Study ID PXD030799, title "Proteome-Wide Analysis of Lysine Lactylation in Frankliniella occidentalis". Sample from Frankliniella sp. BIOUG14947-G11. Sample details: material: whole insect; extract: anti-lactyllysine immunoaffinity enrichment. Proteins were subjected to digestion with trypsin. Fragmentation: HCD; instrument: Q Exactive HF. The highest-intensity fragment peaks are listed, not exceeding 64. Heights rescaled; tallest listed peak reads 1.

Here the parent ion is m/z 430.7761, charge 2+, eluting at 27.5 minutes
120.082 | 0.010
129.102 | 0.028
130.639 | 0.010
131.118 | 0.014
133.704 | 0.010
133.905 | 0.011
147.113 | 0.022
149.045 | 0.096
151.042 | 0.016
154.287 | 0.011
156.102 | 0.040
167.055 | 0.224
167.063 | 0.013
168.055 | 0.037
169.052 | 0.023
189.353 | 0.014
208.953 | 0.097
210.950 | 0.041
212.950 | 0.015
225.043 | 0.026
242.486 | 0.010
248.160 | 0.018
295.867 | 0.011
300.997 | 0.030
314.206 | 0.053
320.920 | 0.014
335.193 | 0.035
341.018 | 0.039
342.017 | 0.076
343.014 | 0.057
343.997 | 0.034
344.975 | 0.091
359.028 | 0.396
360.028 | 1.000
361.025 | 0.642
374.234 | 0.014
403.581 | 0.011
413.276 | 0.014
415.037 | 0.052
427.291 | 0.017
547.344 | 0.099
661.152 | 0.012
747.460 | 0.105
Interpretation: IK[+72.0211]LVSTK (40%)
Measured neutral mass: 859.538 Da
Explained peaks: 147.113 [y1+ +K]; 248.160 [y2+ +T]; 335.193 [y3+ +S]; 547.344 [y5+ +LV]; 747.460 [y6+ +K[+72.0211]]; 374.234 [y6++]; 314.206 [b2+ +IK[+72.0211]]; 427.291 [b3+ +L]; 129.102 [y1-H2O+]